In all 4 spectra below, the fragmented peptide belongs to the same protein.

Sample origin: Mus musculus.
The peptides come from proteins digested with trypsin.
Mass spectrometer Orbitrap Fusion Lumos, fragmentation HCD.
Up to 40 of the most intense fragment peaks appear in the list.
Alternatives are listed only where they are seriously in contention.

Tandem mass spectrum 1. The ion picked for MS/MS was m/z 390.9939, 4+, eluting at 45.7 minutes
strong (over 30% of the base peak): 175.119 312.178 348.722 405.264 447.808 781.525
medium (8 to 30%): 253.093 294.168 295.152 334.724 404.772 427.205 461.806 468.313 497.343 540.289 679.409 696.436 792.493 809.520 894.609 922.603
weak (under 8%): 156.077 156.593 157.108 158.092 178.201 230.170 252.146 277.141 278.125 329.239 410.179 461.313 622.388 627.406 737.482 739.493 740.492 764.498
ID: [+229.1629]-VRPGGLLVIDHR, 0.99
Interpreted peaks:
- y2++, 156.593
- y1-H2O, 157.108
- y1-NH3, 158.092
- y1, 175.119
- intact tag, 230.170
- internal-DH, 253.093
- y2-H2O, 294.168
- y2-NH3, 295.152
- y2, 312.178
- b1, 329.239
- b5++, 348.722
- b6++, 405.264
- y3-NH3, 410.179
- y3, 427.205
- b7++, 461.806
- b2-NH3, 468.313
- y4, 540.289
- b4-NH3, 622.388
- b5-NH3, 679.409
- b5, 696.436
- a6, 781.525
- b6-NH3, 792.493
- b6, 809.520
- a7, 894.609
- b7, 922.603

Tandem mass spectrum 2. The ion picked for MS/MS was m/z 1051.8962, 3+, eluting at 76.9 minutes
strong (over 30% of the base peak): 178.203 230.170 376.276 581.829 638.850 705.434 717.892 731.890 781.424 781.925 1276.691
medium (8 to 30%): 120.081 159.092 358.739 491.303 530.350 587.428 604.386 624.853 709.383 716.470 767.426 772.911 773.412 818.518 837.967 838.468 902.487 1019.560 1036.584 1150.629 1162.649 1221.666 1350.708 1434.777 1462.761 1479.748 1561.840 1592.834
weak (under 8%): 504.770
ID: [+229.1629]-K[+229.1629]EPSFDNWVIEEANW[+31.9898]LTLDK[+229.1629], 0.90
Interpreted peaks:
- imm. F, 120.081
- imm. W, 159.092
- intact tag, 230.170
- b2++, 358.739
- y1, 376.276
- y2, 491.303
- b6++, 581.829
- b1, 587.428
- y3, 604.386
- b7++, 638.850
- y4, 705.434
- b2, 716.470
- b8++, 731.890
- b9-NH3++, 772.911
- b9-NH3++ M+1, 773.412
- b9++, 781.424
- b9++ M+1, 781.925
- y5, 818.518
- b10++, 837.967
- b10++ M+1, 838.468
- b11++, 902.487
- y6-NH3, 1019.560
- y6, 1036.584
- y7, 1150.629
- b6, 1162.649
- y8, 1221.666
- b7, 1276.691
- y9, 1350.708
- a8, 1434.777
- b8, 1462.761
- y10, 1479.748
- b9, 1561.840
- y11, 1592.834

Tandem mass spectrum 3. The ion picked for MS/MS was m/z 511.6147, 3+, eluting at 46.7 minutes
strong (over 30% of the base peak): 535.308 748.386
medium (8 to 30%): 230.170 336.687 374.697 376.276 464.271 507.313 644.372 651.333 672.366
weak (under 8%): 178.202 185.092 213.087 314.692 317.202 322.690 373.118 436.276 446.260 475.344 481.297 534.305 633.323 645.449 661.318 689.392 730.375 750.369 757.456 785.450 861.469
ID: [+229.1629]-SFAHLPDC[+57.0215]K[+229.1629], 0.99
Interpreted peaks:
- internal-PD-CO, 185.092
- internal-PD, 213.087
- intact tag, 230.170
- b1, 317.202
- b4++, 336.687
- internal-PDC[+57.0215], 373.118
- y4++, 374.697
- y1, 376.276
- a2, 436.276
- b2-H2O, 446.260
- b2, 464.271
- a3, 507.313
- b3, 535.308
- y3-H2O, 633.323
- a4, 644.372
- y3, 651.333
- b4, 672.366
- y4-H2O, 730.375
- y4, 748.386
- a5, 757.456
- b5, 785.450
- y5, 861.469

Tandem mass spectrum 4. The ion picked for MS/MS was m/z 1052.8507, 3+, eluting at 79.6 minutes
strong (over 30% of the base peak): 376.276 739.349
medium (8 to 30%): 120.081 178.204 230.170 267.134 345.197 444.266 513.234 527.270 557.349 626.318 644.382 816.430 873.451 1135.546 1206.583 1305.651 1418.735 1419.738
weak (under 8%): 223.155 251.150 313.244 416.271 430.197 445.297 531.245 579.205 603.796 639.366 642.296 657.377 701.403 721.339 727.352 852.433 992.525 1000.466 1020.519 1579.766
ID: [+229.1629]-DVLSGDGFDAVIC[+57.0215]LGNSFAHLPDC[+47.9847]K[+229.1629], 0.90
Interpreted peaks:
- imm. F, 120.081
- internal-HL-CO, 223.155
- intact tag, 230.170
- internal-HL, 251.150
- b1, 345.197
- y1, 376.276
- a2, 416.271
- b2, 444.266
- y2, 527.270
- b3, 557.349
- y3, 642.296
- b4, 644.382
- b5, 701.403
- y4-H2O, 721.339
- y4, 739.349
- b6, 816.430
- y5, 852.433
- b7, 873.451
- a8, 992.525
- b8, 1020.519
- b9, 1135.546
- b10, 1206.583
- b11, 1305.651
- b12, 1418.735
- b12 M+1, 1419.738

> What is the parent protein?
Glycine N-methyltransferase (Gnmt, Q9QXF8).

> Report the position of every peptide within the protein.
KEPSFDNWVIEEANWLTLDK (104-123), DVLSGDGFDAVICLGNSFAHLPDCK (124-148), SFAHLPDCK (140-148), VRPGGLLVIDHR (165-176).

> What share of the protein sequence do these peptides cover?
Sequence coverage: 57/293 residues, 19%.